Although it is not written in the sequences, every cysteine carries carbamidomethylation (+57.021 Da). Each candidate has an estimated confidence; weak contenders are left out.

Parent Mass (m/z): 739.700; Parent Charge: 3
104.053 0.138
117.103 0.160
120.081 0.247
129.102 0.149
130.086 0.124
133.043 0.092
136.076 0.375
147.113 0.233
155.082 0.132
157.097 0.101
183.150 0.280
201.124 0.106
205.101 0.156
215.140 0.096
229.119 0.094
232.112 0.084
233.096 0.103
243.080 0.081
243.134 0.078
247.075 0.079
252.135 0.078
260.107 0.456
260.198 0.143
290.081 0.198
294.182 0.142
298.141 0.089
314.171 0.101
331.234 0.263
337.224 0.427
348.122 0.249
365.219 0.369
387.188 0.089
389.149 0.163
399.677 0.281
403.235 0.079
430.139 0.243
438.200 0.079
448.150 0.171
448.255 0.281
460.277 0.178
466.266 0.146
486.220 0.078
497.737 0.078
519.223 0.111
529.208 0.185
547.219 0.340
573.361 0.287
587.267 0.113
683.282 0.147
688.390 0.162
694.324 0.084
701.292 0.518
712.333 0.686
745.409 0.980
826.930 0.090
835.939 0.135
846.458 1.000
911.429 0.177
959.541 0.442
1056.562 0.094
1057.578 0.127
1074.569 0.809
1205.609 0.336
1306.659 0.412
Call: VCESAPGPITMDLTGDLEALK
Certainty: almost certain
Modified residues: only the fixed ones
Formula: C94H157N23O34S2
Calculated mass: 2216.0705 Da
Intensity explained: 72%
Species: Homo sapiens
Order taken from the database: V1-C2, S4-A5, P6-G7, P8-I9
Ion assignments: 846.458 y8; 745.409 y7; 1074.569 y10; 701.292 b7; 260.107 b2; 959.541 y9; 1306.659 y12; 365.219 PGPI internal; 547.219 b5; 1205.609 y11; 573.361 y5; 331.234 y3; 348.122 TMD internal; 147.113 y1; 290.081 CE internal; 529.208 b5-H2O; 460.277 y4; 911.429 b9; 448.150 CESA internal; 389.149 b3; 688.390 y6; 205.101 TM-CO internal; 129.102 y1-H2O; 683.282 b7-H2O; 466.266 PGPIT internal; 260.198 y2; 104.053 immonium M; 835.939 y16 2+; 155.082 PG internal; 130.086 y1-NH3; 519.223 a5; 201.124 DL-CO internal; 233.096 TM internal; 314.171 LEA internal; 215.140 IT internal; 229.119 DL internal; 1056.562 y10-H2O; 133.043 immonium C(cam); 826.930 y16-H2O 2+; 387.188 DLTG internal; 232.112 a2; 247.075 MD internal; 243.134 LE internal; 252.135 PGP internal

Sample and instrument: The sample originates from Homo sapiens. Conditions of this sample: material: stimulated saliva; extract: LysC and trypsin digest; method: nano-LC C18 reversed phase, Q Exactive HF, top12 DDA HCD. Which fragmentation method? HCD.